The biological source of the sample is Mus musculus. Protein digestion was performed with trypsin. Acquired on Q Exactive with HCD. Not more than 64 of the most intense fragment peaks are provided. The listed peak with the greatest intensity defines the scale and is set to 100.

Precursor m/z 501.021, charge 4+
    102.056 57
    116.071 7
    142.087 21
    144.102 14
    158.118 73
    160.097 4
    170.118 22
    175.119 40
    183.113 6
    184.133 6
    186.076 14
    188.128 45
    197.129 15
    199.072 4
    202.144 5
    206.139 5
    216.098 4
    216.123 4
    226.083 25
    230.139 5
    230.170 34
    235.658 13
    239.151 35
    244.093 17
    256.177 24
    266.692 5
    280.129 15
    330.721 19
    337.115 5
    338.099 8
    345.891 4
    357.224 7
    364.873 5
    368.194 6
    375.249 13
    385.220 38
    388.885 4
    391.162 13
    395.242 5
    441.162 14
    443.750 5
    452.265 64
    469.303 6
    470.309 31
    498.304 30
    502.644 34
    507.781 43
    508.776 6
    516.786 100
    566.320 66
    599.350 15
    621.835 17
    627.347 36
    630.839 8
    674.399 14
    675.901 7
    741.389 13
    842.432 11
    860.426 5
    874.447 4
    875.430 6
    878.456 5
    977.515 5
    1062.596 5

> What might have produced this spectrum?
VRELENEVENEQK(tmt)R, confident

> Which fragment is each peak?
| m/z | ion |
|---|---|
| 175.119 | y1 |
| 266.692 | y2^2+ |
| 330.721 | y3^2+ |
| 395.242 | y4^2+ |
| 452.265 | y5^2+ |
| 516.786 | y6^2+ |
| 566.320 | y7^2+ |
| 630.839 | y8^2+ |
| 256.177 | b2 |
| 385.220 | b3 |
| 498.304 | b4 |
| 627.347 | b5 |
| 741.389 | b6 |
| 443.750 | y5-NH3^2+ |
| 507.781 | y6-H2O^2+ |
| 621.835 | y8-H2O^2+ |
| 239.151 | b2-NH3 |
| 368.194 | b3-NH3 |
| 357.224 | a3 |
| 470.309 | a4 |
| 599.350 | a5 |
| 216.098 | internal-EN-CO |
| 226.083 | internal-EN-H2O |
| 244.093 | internal-EN |
| 102.056 | imm(E) |
| 230.170 | tag ion |

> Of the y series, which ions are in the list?
y1, y2, y3, y4, y5, y6, y7 and y8.

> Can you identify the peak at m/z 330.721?
What appears at m/z 330.721 is y3^2+, namely the last 3 residues (QKR), charge 2+.

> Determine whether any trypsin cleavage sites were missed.
It contains 2, located after R2 and K13.

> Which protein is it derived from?
Myosin-4 (Myh4, Q5SX39), residues 1823 to 1836.